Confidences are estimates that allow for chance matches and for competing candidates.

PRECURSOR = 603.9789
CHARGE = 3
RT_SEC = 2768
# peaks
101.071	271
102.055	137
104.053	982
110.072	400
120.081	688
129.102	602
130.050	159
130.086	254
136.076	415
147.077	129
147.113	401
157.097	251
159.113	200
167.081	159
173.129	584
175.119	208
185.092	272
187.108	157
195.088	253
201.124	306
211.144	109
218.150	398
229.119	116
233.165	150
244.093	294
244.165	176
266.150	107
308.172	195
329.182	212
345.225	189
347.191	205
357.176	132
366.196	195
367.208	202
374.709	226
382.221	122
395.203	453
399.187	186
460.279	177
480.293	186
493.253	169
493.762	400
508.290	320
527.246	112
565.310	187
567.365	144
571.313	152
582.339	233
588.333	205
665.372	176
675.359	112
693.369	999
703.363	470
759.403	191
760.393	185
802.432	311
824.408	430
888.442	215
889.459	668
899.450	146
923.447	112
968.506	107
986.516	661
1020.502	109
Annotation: 693.369 [b7], 104.053 [Imm-M], 889.459 [y8], 986.516 [y9], 129.102 [y1-H2O], 173.129 [a2], 703.363 [y6], 395.203 [b4], 824.408 [b8], 147.113 [y1], 493.762 [y9++], 110.072 [Imm-H], 218.150 [y2], 508.290 [b5], 802.432 [y7], 201.124 [b2], 244.093 [int. DQ], 185.092 [int. PS], 101.071 [Imm-Q], 130.086 [y1-NH3], 195.088 [int. GH], 157.097 [int. PS-CO], 329.182 [y3-H2O], 347.191 [y3], 588.333 [y5], 367.208 [a4], 159.113 [int. SV-CO], 308.172 [int. LGH], 565.310 [b6], 480.293 [a5], 399.187 [int. PSVD], 460.279 [y4], 665.372 [a7], 167.081 [int. PS-H2O], 187.108 [int. SV], 571.313 [y5-NH3], 102.055 [Imm-E], 357.176 [int. DQL], 527.246 [int. PSVDQ], 675.359 [b7-H2O], 968.506 [y9-H2O]
Peptide: SLGHIGQMPSVDQLEAK
Match probability: 99%
PTMs: none; Calculated monoisotopic mass: 1808.9091 Da; Precursor error: +3.2 ppm; Intensity explained: 75%; Cleavages seen: 14 of 16; Organism: Drosophila melanogaster; Observed mass: 1808.915 Da

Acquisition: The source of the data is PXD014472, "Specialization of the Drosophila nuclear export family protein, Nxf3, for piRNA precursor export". The sample was prepared from Drosophila melanogaster. The study asks how piRNA precursors from dual-strand clusters in Drosophila ovaries are exported from the nucleus, and identifies Bootlegger and Nxf3 as required factors. Nxf3 was immunoprecipitated from wild-type ovaries and its co-purifying proteins were identified by mass spectrometry. Ovaries from about 100 w1118 flies lysed in RIPA buffer, Nxf3 immunoprecipitated with an antibody on protein A/G magnetic beads, trypsin-digested on beads, analysed on a Q Exactive HF and searched with SequestHT in Proteome Discoverer 2.2. Conditions of this sample: strain: w1118; material: ovary; genotype: wild type (control); time: 3-5 days old; treatment: Nxf3 immunoprecipitation; extract: anti-Nxf3 immunoprecipitate, on-bead trypsin digest. The peptides come from proteins digested with trypsin. Fragmentation was carried out by HCD, with Q Exactive HF as the instrument.